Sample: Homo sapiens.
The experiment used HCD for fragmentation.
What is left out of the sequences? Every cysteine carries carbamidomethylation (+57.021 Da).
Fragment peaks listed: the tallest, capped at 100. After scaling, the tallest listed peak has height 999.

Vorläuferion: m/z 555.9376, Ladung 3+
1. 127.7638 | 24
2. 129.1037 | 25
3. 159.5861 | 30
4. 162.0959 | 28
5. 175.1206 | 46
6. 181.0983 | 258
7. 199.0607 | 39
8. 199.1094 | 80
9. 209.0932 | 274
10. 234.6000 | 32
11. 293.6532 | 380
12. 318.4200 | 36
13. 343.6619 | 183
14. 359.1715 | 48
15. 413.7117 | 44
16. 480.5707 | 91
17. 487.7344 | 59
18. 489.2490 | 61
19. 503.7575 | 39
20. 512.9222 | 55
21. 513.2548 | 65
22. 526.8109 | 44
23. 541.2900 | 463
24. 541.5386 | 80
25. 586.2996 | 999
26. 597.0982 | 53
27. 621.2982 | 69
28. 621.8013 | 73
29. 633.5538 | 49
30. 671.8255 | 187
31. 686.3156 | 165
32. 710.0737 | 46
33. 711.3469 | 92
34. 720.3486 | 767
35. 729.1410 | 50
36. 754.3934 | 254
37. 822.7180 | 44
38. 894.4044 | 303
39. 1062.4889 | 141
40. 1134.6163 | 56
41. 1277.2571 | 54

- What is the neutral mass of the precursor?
  Mass (neutral) 1664.791 Da, computed as (m/z − 1.00728) × 3.

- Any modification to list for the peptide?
  No, there is none to report.

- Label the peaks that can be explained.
  175.12 is y1, 199.11 is a2, 209.09 is b2-H2O, 293.65 is y5++, 359.17 is internal SRD, 480.57 is y13+++, 489.25 is y4, 512.92 is y14+++, 513.25 is y9++, 586.30 is y5, 621.30 is y11++, 621.80 is y11++ 13C, 671.83 is y12++, 686.32 is internal PTESRD, 711.35 is y13-H2O++, 720.35 is y13++, 754.39 is y7, 894.40 is b8-H2O, 1062.49 is b10-H2O

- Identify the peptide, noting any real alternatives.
  EPPTESRDPAPGQER [0.99]